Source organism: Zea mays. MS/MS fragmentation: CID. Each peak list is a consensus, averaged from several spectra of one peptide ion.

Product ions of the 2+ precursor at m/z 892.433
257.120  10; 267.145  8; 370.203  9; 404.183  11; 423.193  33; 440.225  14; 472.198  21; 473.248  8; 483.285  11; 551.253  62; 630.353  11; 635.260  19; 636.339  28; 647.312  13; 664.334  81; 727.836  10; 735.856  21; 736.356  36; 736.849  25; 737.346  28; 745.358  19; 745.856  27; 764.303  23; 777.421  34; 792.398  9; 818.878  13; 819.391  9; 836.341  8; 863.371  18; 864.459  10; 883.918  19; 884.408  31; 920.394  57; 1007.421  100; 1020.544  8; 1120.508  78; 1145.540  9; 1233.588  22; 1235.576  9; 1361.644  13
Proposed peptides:
1. FFQQIISGVEYC(+57.02)HR (0.99)
Formula: C81H118N22O22S; Bond coverage: 11 of 13; Order not fixed by the main ion series: C12-R14
Fragment matches: y3 at 472.198 | y4 at 635.260 | y5 at 764.303 | y6 at 863.371 | y7 at 920.394 | y8 at 1007.421 | y9 at 1120.508 | y10 at 1233.588 | y11 at 1361.644 | y12 2+ at 745.358 | y13 2+ at 818.878 | b3 at 423.193 | b4 at 551.253 | b5 at 664.334 | b6 at 777.421 | b7 at 864.459 | b9 at 1020.544 | y12-H2O 2+ at 736.356 | y12-NH3 2+ at 736.849 | b5-NH3 at 647.312 | a2 at 267.145 | a5 at 636.339 | parent-NH3 2+ at 883.918 | internal QQ at 257.120 | internal QQI at 370.203 | internal FQQ at 404.183 | internal QQII at 483.285 | y12-NH3 2+ isotope at 737.346 | y12 2+ isotope at 745.856 | y13 2+ isotope at 819.391 | parent-NH3 2+ isotope at 884.408